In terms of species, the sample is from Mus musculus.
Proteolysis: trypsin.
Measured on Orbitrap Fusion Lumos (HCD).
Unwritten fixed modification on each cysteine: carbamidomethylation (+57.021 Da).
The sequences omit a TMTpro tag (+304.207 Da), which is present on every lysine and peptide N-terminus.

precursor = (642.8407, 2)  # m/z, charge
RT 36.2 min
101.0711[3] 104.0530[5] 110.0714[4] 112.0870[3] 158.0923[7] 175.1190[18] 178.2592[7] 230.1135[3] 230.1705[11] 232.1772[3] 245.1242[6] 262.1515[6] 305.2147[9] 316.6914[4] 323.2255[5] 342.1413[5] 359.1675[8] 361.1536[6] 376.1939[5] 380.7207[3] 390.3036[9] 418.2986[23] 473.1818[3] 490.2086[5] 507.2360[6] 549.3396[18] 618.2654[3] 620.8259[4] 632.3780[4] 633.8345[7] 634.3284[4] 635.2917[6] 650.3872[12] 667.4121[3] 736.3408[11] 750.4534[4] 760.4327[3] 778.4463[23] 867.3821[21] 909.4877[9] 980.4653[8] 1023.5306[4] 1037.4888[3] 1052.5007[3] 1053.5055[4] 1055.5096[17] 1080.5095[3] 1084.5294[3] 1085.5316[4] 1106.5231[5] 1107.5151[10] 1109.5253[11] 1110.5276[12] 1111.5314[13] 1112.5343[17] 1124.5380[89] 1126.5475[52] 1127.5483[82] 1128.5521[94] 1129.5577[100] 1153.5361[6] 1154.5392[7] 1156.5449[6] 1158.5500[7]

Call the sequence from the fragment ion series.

The precursor at m/z 642.8407 with charge 2+ has a neutral mass of 1283.667 Da.

y series | from C-terminus | start H2O + H+ (19.018):
y1 175.1190: +156.1012 = R
y2 262.1515: +87.0325 = S
y3 376.1939: +114.0424 = N
y4 507.2360: +131.0421 = M
y5 635.2917: +128.0557 = Q
y6 736.3408: +101.0491 = T
y7 867.3821: +131.0413 = M
Subtract the last y ion from the whole peptide (MH+): 417.29 = L/I with the terminal +304.21

Start at 1.007 (a proton) and follow the b series from the N-terminus:
b1 418.2986: +417.2913 = L/I with the terminal +304.21
b2 549.3396: +131.0410 = M
b3 650.3872: +101.0476 = T
b4 778.4463: +128.0591 = Q
b5 909.4877: +131.0414 = M
b6 1023.5306: +114.0429 = N
Whole peptide (MH+, less water) minus the last b ion: 243.13 = perhaps R + S (order unknown)

The matching sequence is LMTQMNSR, which has a calculated mass of 1283.665 Da. Telling L from I takes more than these masses.

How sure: 0.99
Peak annotations: 778.45 -> b4; 418.30 -> b1; 867.38 -> y7; 549.34 -> b2; 175.12 -> y1; 650.39 -> b3; 736.34 -> y6; 305.21 -> whole tag; 390.30 -> a1; 909.49 -> b5; 359.17 -> y3-NH3; 158.09 -> y1-NH3; 633.83 -> precursor-H2O++; 262.15 -> y2; 635.29 -> y5; 507.24 -> y4; 361.15 -> int MTQ; 245.12 -> y2-NH3; 104.05 -> immonium M; 490.21 -> y4-NH3; 376.19 -> y3; 632.38 -> b3-H2O; 634.33 -> precursor-NH3++; 750.45 -> a4; 1023.53 -> b6; 112.09 -> immonium R-NH3; 760.43 -> b4-H2O; 618.27 -> y5-NH3; 101.07 -> immonium Q